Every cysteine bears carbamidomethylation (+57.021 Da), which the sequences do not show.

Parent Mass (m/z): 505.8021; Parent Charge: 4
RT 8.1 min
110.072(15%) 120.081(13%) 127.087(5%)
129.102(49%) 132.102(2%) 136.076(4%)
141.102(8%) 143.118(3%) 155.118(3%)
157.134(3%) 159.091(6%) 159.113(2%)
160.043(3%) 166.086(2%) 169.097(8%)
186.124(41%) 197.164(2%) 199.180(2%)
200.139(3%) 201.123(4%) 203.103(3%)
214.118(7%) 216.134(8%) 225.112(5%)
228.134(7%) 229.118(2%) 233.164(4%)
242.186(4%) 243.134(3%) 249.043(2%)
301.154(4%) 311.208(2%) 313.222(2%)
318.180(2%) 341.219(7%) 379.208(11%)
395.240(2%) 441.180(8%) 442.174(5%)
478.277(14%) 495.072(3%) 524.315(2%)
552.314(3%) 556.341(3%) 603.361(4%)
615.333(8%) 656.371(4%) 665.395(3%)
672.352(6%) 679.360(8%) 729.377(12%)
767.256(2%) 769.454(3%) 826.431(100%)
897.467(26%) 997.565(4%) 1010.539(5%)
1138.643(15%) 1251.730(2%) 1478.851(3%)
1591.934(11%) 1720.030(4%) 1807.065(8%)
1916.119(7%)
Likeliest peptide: NVSKLNILKLAPGGHVGRF [secure]
Chemical formula: C92H154N28O23 | Explained intensity: 67% | Bond coverage: 15 of 18 | Protein's organism: Mus musculus | Observed mass: 2019.179 Da | Stretches of unproven order: N1-V2, K9-L10, G17-R18
Fragment ions: 166.086 y1 | 379.208 y3 | 478.277 y4 | 615.333 y5 | 672.352 y6 | 729.377 y7 | 826.431 y8 | 897.467 y9 | 1138.643 y11 | 1251.730 y12 | 1478.851 y14 | 1591.934 y15 | 1720.030 y16 | 1807.065 y17 | 214.118 b2 | 656.371 b6 | 769.454 b7 | 524.315 b5-H2O | 186.124 a2 | 141.102 internal AP-CO | 169.097 internal AP | 200.139 internal LN-CO | 216.134 internal SK | 228.134 internal LN | 242.186 internal KL | 313.222 internal KLA | 341.219 internal LNI | 110.072 imm. H | 120.081 imm. F

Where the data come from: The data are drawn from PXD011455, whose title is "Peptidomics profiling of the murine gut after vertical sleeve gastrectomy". Source organism: Mus musculus. Recorded for this sample: extract: 80% acetonitrile supernatant, HLB solid phase extraction, reduced and alkylated peptides. Protease treatment was omitted before the peptides were measured. MS instrument: Q Exactive.